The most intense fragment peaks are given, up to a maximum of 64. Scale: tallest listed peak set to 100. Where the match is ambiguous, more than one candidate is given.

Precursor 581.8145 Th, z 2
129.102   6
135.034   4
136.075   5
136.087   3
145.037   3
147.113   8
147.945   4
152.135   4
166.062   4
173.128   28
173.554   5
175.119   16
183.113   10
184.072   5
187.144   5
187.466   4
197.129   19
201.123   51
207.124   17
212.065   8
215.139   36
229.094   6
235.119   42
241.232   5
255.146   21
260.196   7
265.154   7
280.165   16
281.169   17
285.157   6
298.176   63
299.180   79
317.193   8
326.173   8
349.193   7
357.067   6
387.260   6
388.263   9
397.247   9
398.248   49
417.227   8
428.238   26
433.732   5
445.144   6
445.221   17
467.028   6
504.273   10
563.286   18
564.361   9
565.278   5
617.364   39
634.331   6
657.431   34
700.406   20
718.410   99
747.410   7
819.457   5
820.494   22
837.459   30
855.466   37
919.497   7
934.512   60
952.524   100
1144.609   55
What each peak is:
ion	m/z
y(1) +R	175.119
y(4) +ESL	504.273
y(5) +L	617.364
y(6) +T	718.410
y(7) +H	855.466
y(7)^2	428.238
y(8) +P	952.524
b(4)	445.221
y(6)-H2O	700.406
y(7)-H2O	837.459
y(8)-H2O	934.512
a(2)	183.113
a(3)	280.165
a(4)	417.227
What it could be: {"(-17.03)-QVPHTLESLR": 0.99}
Modifications: cyclisation to pyroglutamate on the N-terminus
Calculated monoisotopic mass: 1161.6142 Da
Precursor error: +0.2 ppm
Cleavages seen: 6 of 9
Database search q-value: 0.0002
Protein match: Probable ribosome production factor 1 (LOC113494628, A0A7E5VKM8)
Residues: 24-33
Precursor neutral mass: 1161.614 Da
Order not fixed by the main ion series: Q1-V2, E7-L9

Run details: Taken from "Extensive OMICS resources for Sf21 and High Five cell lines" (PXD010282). Species listed for the study: Spodoptera frugiperda and Trichoplusia ni. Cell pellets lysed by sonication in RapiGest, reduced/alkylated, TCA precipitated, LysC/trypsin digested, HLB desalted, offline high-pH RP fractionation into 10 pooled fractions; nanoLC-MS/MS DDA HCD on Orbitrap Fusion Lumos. Experimental condition: strain: High Five; material: cells; extract: tryptic peptides, high pH reversed-phase prefractionated; method: MaxQuant Andromeda peak list, HCD FTMS. Enzyme: trypsin. The peak lists were processed by MaxQuant, which moves fragments of known charge to their 1+ m/z.